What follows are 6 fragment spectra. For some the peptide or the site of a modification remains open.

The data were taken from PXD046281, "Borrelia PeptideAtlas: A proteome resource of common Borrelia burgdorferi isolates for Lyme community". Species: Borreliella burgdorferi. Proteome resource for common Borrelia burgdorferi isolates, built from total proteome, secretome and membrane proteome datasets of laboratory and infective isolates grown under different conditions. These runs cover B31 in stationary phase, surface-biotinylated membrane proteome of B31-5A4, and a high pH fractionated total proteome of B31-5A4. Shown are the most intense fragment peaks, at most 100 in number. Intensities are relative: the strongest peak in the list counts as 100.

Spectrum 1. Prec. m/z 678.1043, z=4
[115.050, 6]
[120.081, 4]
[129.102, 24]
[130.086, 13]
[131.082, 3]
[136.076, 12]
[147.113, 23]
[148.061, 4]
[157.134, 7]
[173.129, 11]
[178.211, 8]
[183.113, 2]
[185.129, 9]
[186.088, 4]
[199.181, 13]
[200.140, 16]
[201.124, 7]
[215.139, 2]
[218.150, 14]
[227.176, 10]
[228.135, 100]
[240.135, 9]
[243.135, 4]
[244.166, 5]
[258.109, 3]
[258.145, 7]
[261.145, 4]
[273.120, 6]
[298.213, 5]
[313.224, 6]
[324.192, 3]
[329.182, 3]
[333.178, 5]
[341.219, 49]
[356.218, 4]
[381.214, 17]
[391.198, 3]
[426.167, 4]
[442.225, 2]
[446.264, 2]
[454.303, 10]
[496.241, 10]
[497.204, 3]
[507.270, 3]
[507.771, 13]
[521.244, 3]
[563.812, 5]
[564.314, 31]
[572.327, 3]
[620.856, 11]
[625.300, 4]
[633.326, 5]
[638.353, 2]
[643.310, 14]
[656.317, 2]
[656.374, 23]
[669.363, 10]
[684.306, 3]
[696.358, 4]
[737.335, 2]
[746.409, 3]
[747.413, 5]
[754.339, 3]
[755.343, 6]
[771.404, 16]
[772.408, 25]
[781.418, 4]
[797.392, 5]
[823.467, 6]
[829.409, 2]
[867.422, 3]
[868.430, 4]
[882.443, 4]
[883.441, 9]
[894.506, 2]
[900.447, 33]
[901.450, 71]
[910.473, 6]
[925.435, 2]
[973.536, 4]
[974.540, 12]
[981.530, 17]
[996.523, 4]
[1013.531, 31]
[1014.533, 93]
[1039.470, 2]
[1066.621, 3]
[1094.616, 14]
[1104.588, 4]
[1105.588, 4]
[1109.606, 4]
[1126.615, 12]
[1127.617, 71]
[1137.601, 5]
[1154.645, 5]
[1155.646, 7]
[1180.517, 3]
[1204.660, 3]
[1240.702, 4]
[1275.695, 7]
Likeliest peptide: no reliable match

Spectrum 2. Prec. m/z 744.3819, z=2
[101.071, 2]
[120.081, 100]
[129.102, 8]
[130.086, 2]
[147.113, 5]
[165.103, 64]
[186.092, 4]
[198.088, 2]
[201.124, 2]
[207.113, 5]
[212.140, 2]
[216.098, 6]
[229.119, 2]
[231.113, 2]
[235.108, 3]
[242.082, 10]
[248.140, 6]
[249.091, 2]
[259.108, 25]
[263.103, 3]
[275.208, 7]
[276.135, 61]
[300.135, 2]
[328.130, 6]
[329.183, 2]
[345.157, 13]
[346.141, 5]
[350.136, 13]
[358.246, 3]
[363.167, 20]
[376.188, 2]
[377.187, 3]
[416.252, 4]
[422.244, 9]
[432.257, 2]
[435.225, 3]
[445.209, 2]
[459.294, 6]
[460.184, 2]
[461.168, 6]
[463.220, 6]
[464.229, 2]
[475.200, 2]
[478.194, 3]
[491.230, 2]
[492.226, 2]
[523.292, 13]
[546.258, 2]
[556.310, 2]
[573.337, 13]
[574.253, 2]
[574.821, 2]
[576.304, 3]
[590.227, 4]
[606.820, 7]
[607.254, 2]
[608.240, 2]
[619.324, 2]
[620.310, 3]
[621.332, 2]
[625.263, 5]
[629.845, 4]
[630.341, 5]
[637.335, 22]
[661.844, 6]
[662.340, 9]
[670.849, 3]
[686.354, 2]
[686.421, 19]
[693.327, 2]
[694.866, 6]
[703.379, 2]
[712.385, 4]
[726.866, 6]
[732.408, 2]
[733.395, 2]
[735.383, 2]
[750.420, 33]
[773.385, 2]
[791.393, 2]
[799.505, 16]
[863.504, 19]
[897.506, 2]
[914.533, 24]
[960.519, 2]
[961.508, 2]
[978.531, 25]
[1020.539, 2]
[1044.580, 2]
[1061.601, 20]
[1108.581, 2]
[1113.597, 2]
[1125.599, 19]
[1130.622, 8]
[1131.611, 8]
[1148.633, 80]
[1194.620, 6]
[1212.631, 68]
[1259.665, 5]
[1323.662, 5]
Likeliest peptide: FQSFDILNTM(+15.99)KK [firm]
Share of listed intensity explained: 80%
Fragment annotation: {"immonium Q": 101.071, "immonium F": 120.081, "y1-H2O": 129.102, "y1-NH3": 130.086, "y1": 147.113, "int(QS-H2O)": 198.088, "int(DI-CO)": 201.124, "int(SF-CO)": 207.113, "int(QS)": 216.098, "int(DI)": 229.119, "int(SF)": 235.108, "a2": 248.140, "int(TM(+15.99))": 249.091, "b2-NH3": 259.108, "int(FD)": 263.103, "y2": 275.208, "b2": 276.135, "int(LNT)": 329.183, "b3-H2O": 345.157, "b3-NH3": 346.141, "int(SFD)": 350.136, "y3-CH4SO": 358.246, "b3": 363.167, "int(FDI)": 376.188, "int(TM(+15.99)K)": 377.187, "y3": 422.244, "y7++": 432.257, "y4-CH4SO": 459.294, "int(SFDI)": 463.220, "int(SFDI) M+1": 464.229, "int(QSFD)": 478.194, "int(NTM(+15.99)K)": 491.230, "b4-H2O": 492.226, "y4": 523.292, "y5-CH4SO": 573.337, "y10-CH4SO++": 574.821, "y10++": 606.820, "b5-H2O": 607.254, "b5-NH3": 608.240, "y5-H2O": 619.324, "y5-NH3": 620.310, "b5": 625.263, "y5": 637.335, "y11-H2O++": 661.844, "y11-H2O++ M+1": 662.340, "y11++": 670.849, "y6-CH4SO": 686.421, "parent-CH4SO++": 712.385, "y6-H2O": 732.408, "y6-NH3": 733.395, "parent-H2O++": 735.383, "y6": 750.420, "y7-CH4SO": 799.505, "y7": 863.504, "y8-CH4SO": 914.533, "y8-H2O": 960.519, "y8-NH3": 961.508, "y8": 978.531, "y9-CH4SO": 1061.601, "y9-NH3": 1108.581, "y9": 1125.599, "y10-CH4SO": 1148.633, "y10-H2O": 1194.620, "y10": 1212.631}

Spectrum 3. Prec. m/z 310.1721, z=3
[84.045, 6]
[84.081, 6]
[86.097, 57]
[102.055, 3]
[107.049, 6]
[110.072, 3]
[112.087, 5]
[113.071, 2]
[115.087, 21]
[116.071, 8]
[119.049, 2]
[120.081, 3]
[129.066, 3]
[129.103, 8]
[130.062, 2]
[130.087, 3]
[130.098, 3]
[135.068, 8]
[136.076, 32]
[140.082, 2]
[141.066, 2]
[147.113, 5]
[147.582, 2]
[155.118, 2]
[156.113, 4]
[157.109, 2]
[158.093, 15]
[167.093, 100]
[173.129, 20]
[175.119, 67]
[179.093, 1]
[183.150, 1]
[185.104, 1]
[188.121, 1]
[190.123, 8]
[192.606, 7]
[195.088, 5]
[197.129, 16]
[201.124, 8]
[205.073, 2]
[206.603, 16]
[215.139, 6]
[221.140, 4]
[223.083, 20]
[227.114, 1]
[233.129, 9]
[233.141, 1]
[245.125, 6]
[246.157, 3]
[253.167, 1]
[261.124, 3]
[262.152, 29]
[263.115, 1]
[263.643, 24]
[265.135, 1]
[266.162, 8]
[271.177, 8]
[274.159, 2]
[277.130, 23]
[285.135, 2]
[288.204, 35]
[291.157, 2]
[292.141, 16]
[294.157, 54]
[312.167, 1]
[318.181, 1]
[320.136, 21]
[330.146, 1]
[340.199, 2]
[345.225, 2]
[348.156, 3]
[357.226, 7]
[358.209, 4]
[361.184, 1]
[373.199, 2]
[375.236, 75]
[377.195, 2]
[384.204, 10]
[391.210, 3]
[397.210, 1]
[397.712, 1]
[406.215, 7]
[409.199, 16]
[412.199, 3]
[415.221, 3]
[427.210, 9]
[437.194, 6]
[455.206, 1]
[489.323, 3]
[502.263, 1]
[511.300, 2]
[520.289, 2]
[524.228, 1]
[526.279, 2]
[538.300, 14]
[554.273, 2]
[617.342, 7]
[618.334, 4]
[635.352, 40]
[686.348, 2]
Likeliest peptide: (+42.01)-SFIYLSR picked at isotope +1 [firm]
Share of listed intensity explained: 33%
Fragment annotation: {"immonium L/I": 86.097, "a1": 102.055, "immonium R-NH3": 112.087, "immonium F": 120.081, "immonium Y": 136.076, "y1-H2O": 157.109, "y1-NH3": 158.093, "y1": 175.119, "y3++": 188.121, "y2-NH3": 245.125, "y2": 262.152, "y3-H2O": 357.226, "y3-NH3": 358.209, "y3": 375.236, "y4-H2O": 520.289, "y4": 538.300}

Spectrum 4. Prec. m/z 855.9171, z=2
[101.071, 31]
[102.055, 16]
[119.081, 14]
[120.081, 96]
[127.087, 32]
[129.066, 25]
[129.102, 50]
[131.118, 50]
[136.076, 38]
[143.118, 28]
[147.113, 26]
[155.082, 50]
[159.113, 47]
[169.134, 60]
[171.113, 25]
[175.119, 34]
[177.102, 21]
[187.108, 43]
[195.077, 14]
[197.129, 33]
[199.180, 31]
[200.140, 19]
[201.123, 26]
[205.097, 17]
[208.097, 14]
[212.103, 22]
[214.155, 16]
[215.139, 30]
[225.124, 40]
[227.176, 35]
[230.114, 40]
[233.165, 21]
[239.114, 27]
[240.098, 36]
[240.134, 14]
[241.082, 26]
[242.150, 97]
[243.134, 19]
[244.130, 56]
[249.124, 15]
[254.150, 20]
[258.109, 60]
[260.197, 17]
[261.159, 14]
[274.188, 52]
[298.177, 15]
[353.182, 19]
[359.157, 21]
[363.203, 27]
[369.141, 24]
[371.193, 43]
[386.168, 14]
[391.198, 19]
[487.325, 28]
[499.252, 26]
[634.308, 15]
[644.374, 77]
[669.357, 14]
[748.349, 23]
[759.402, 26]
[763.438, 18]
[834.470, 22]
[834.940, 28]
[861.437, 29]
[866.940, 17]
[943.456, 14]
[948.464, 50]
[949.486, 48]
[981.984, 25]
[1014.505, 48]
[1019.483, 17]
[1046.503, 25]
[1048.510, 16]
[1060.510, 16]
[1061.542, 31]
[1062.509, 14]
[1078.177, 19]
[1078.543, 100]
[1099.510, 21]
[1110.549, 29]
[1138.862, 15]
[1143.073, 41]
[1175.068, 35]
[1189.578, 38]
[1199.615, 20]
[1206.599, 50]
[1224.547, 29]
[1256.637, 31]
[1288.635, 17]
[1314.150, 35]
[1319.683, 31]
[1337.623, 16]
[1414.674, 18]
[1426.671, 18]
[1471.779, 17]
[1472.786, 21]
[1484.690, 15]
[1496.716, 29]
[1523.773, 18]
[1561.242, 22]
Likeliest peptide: unidentified

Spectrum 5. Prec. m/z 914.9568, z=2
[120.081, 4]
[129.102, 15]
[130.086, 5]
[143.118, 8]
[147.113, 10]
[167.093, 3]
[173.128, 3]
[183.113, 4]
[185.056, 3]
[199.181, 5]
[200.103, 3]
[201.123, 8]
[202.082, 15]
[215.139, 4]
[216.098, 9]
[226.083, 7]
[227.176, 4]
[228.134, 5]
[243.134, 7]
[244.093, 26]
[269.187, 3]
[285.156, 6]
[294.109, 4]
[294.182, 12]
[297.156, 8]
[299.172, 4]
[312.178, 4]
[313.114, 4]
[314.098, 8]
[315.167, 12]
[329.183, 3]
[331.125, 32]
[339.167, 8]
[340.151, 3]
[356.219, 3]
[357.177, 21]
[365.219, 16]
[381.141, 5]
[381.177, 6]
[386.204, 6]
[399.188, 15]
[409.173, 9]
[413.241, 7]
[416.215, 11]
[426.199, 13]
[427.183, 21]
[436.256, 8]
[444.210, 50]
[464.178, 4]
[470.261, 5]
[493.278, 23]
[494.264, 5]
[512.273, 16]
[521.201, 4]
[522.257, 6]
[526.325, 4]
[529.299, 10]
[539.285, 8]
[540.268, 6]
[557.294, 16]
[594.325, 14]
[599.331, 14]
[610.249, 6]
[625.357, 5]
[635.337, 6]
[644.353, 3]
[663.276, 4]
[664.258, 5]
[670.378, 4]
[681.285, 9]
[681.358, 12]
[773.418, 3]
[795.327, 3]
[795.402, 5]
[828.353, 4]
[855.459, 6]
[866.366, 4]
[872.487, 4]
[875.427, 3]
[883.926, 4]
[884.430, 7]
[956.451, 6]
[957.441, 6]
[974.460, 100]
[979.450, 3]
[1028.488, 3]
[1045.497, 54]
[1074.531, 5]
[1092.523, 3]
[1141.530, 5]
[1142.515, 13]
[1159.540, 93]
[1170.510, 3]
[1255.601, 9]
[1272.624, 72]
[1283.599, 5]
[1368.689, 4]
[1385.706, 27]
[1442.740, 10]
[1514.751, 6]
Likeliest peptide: no peptide assigned

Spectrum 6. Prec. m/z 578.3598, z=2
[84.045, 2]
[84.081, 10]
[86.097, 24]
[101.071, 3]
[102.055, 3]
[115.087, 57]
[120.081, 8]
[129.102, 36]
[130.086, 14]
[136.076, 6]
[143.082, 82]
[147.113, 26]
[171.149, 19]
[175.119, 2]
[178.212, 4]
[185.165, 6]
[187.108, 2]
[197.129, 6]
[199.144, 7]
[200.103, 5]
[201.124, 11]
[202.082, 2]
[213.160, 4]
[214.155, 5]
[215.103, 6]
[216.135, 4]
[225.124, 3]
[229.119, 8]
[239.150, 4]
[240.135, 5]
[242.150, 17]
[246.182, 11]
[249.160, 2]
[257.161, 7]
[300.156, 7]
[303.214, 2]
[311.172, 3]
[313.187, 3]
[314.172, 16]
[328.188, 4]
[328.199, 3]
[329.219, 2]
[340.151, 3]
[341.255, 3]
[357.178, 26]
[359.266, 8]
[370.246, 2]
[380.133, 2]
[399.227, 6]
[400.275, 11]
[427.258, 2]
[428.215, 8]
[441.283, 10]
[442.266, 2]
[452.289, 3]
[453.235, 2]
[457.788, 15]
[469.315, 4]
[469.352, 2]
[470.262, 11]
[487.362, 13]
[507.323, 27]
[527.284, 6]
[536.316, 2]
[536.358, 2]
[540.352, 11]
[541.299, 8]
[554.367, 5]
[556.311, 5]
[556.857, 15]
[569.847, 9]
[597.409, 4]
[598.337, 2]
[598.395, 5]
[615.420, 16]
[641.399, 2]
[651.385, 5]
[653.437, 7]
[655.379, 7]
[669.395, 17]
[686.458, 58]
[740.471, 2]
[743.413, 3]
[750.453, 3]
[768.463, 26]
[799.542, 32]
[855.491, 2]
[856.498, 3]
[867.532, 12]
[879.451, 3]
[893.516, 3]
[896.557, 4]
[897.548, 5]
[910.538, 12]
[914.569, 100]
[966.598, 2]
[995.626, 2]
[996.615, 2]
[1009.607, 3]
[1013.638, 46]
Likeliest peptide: (+42.01)-VVDLAQKLVK picked at isotope +1 [good]
Share of listed intensity explained: 53%
Fragment annotation: {"immonium Q-NH3": 84.045, "immonium K-NH3": 84.081, "immonium L/I": 86.097, "immonium Q": 101.071, "y1-H2O": 129.102, "y1-NH3": 130.086, "y1": 147.113, "int(VD-CO)": 187.108, "int(AQ)": 200.103, "int(DL-CO)": 201.124, "a2": 213.160, "int(VD)": 215.103, "int(DL)": 229.119, "y2": 246.182, "int(QK)": 257.161, "int(DLA)": 300.156, "int(LAQ)": 313.187, "a3": 328.188, "int(AQK)": 328.199, "y3-H2O": 341.255, "y3": 359.266, "int(QKL)": 370.246, "int(VDLA)": 399.227, "y7++": 400.275, "int(DLAQ)": 428.215, "int(LAQK)": 441.283, "y8++": 457.788, "int(QKLV)": 469.315, "y4-H2O": 469.352, "y4": 487.362, "y9++": 507.323, "y5-NH3": 598.395, "y5": 615.420, "y6": 686.458, "y7": 799.542, "y8-H2O": 896.557, "y8-NH3": 897.548, "y8": 914.569, "y9-H2O": 995.626, "y9-NH3": 996.615, "y9": 1013.638}